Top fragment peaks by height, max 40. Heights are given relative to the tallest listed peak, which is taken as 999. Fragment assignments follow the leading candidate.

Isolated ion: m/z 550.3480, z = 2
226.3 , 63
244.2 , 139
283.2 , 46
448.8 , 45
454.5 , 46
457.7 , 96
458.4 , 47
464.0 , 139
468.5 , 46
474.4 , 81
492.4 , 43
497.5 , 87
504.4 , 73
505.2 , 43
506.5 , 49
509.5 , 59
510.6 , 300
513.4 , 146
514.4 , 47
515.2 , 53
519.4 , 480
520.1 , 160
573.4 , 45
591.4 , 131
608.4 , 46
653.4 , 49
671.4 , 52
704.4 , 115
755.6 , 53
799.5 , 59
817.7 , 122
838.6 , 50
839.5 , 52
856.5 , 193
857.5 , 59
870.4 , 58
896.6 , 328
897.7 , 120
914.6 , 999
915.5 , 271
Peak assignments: {"244.2": "y2+", "591.4": "y5+", "704.4": "y6+", "817.7": "y7+", "914.6": "y8+", "457.7": "y8++", "283.2": "b2+", "509.5": "b4+", "608.4": "b5+", "755.6": "b6+", "856.5": "b7+", "474.4": "y4-H2O+", "573.4": "y5-H2O+", "799.5": "y7-H2O+", "838.6": "b7-H2O+", "839.5": "b7-NH3+", "857.5": "b7+ 13C", "915.5": "y8+ 13C"}
Leading candidate: [Carbamidomethyl]-KPLIVFTPK [fair, 75%] / K[Carbamidomethyl]PLIVFTPK [speculative, 10%]
The peaks do not settle the modification site.
Observed mass: 1098.681 Da

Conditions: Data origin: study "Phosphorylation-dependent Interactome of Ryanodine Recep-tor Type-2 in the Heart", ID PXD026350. The analysed material came from Mus musculus. The study maps proteins that bind the cardiac ryanodine receptor RyR2 in mouse ventricles and asks how phosphorylation at serine 2814 changes these interactions. Wild-type ventricular lysates were pulled down with anti-RyR2 antibody, IgG isotype control or beads only. Parallel anti-RyR2 pull-downs were done from wild-type, S2814A (non-phosphorylatable) and S2814D (phosphomimetic) knock-in mice. Recorded for this sample: material: heart ventricle lysate; treatment: anti-RyR2 antibody. The digest was prepared with trypsin. Fragmentation was carried out by CID, with LTQ Orbitrap Discovery as the instrument. Low-resolution MS/MS; allow 0.5 m/z on fragment masses.